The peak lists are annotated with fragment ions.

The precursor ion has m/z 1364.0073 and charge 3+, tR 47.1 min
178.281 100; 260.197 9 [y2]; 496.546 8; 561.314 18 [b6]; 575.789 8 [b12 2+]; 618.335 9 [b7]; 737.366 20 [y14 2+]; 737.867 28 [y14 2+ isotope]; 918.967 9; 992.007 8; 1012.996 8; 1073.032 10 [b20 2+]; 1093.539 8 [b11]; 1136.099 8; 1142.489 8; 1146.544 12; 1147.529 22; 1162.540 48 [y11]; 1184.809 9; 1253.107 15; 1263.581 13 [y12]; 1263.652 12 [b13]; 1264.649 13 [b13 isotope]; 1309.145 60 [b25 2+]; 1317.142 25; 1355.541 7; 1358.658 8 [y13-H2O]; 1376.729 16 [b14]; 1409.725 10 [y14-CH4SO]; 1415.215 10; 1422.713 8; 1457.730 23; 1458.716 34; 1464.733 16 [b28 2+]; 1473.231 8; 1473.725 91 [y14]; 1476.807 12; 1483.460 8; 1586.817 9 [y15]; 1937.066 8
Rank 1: HAPAAIGPYSQGIIVNNMFYSSGQIPLTPSGEM[Oxidation]VNGDIK
Reliability: 90%
Lower-ranked matches: none found
PTMs: oxidation on M33; Chemical formula: C181H281N47O57S2; Calculated mass: 4088.9976 Da; Precursor error: +0.6 ppm; Intensity explained: 54%; Backbone bonds with an ion: 12 of 38; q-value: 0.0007; Measured neutral mass: 4089.000 Da

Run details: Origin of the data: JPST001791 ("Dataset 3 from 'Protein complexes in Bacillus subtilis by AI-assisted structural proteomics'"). Organism(s): Bacillus subtilis subsp. subtilis str. 168. Sample conditions: strain: 168; material: cells, soluble proteome; treatment: in-cell crosslinking with DSSO; extract: crosslinked peptides enriched by cation exchange and size exclusion chromatography. Digestion was done with trypsin. The mass spectrometer used for acquisition was Orbitrap Fusion Lumos.